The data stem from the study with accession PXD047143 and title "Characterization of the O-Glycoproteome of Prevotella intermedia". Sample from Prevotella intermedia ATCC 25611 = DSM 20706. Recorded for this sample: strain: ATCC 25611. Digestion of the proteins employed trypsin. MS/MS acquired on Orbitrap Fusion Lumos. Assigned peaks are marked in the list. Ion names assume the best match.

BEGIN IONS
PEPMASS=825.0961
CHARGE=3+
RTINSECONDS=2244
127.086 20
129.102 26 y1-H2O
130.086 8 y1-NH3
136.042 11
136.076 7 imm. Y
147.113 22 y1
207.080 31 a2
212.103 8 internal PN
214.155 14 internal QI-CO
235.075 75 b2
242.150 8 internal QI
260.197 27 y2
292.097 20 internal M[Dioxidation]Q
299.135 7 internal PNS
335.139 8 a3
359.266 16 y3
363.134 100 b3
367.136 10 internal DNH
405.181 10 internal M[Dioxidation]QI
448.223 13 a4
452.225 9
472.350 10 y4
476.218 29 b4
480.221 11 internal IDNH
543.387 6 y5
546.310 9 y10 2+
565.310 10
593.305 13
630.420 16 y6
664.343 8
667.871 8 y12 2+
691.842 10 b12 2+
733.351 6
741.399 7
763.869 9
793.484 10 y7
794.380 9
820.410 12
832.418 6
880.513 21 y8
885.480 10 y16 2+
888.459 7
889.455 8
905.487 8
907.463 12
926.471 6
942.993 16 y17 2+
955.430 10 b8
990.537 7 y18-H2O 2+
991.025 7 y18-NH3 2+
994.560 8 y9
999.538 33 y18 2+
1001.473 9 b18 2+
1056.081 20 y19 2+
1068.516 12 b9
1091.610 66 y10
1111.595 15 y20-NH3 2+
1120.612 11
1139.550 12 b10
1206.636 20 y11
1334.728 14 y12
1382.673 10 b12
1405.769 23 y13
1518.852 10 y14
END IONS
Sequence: AM[Dioxidation]QIIDNHLAKDPNSYSALVLK
How sure: 0.85
Other candidates: anything else (0.15)
PTMs: dioxidation on M2 | Chemical formula: C108H177N29O35S | Monoisotopic mass: 2472.2683 Da | Precursor mass error: -0.7 ppm | Explained intensity: 83% | Bond coverage: 19 of 21 | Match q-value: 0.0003 | Precursor neutral mass: 2472.266 Da | Order taken from the database: A1-M2, N7-H8